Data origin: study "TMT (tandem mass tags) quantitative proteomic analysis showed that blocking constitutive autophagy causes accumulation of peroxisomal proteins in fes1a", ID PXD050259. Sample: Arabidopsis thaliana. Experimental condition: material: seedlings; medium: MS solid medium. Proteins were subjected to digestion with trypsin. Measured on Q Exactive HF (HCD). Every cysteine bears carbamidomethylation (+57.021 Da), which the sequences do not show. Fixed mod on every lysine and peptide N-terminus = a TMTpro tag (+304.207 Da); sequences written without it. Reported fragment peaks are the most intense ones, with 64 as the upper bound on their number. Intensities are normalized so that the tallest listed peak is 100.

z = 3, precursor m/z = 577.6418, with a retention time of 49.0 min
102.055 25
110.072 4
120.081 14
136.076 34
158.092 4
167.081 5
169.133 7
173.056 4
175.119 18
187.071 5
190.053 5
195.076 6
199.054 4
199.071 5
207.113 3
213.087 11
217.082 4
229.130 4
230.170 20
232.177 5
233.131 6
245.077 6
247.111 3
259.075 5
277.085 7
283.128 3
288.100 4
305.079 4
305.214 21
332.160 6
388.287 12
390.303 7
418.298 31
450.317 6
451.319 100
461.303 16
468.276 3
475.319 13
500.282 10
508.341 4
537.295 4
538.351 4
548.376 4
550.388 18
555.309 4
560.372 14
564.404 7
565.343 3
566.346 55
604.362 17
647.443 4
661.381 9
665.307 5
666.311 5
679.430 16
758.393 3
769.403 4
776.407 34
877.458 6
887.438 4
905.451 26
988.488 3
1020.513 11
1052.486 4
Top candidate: IGEGDEM(ox)IDK (0.99)
Theoretical neutral mass: 1729.9053 Da
Error: -1.0 ppm
Backbone bonds with an ion: 9 of 9
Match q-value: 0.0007
Measured neutral mass: 1729.904 Da
Residues the ladder does not order: none
Ion assignments: 451.319 = y1, 566.346 = y2, 679.430 = y3, 418.298 = b1, 475.319 = b2, 604.362 = b3, 661.381 = b4, 776.407 = b5, 905.451 = b6, 1052.486 = b7, 758.393 = b5-H2O, 887.438 = b6-H2O, 988.488 = b7-CH4SO, 390.303 = a1, 877.458 = a6, 173.056 = internal GD, 187.071 = internal GE, 217.082 = internal DE-CO, 245.077 = internal DE, 259.075 = internal EM(ox)-H2O, 277.085 = internal EM(ox), 102.055 = imm(E), 305.214 = cleaved tag